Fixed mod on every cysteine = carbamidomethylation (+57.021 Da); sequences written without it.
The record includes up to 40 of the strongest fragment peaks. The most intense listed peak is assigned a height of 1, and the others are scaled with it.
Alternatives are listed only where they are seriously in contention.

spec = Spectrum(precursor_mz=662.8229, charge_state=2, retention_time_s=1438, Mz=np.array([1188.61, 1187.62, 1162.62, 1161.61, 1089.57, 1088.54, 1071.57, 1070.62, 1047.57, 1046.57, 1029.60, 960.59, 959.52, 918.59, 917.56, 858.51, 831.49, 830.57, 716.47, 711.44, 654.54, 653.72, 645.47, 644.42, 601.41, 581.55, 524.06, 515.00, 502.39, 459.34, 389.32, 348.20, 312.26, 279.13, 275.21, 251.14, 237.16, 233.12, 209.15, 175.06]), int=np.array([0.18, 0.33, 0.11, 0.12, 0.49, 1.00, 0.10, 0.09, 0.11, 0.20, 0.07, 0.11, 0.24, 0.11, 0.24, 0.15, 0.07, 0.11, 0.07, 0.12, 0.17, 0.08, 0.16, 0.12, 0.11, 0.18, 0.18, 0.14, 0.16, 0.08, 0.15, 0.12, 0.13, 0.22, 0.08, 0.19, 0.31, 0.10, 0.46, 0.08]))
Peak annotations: [(175.06, "y(1)"), (312.26, "y(2)"), (711.44, "y(6)"), (858.51, "y(7)"), (959.52, "y(8)"), (1088.54, "y(9)"), (1187.62, "y(10)"), (237.16, "b(2)"), (1070.62, "y(9)-H2O"), (1071.57, "y(9)-NH3"), (348.20, "b(3)-H2O"), (209.15, "a(2)"), (653.72, "precursor-H2O(2+)"), (960.59, "y(8) M+1"), (1089.57, "y(9) M+1"), (1188.61, "y(10) M+1")]
Rank 1: HVETFGNVEHR
ID confidence: confident
Other possibilities: -
Mods: none
Calculated monoisotopic mass: 1323.6320 Da
Precursor error: -0.6 ppm
Explained intensity: 55%
Backbone bonds with an ion: 7 of 10
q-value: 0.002

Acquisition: Pooled cell aggregates bead-beaten, 30 kDa filter washed, FASP with DTT/iodoacetamide and trypsin; nanoLC C18 30 min gradient, Orbitrap Fusion Lumos positive ESI data-dependent acquisition, label-free. The digest was prepared with trypsin. Measured on Orbitrap Fusion Lumos (HCD). The fragment scans are low resolution (about ±0.5 m/z).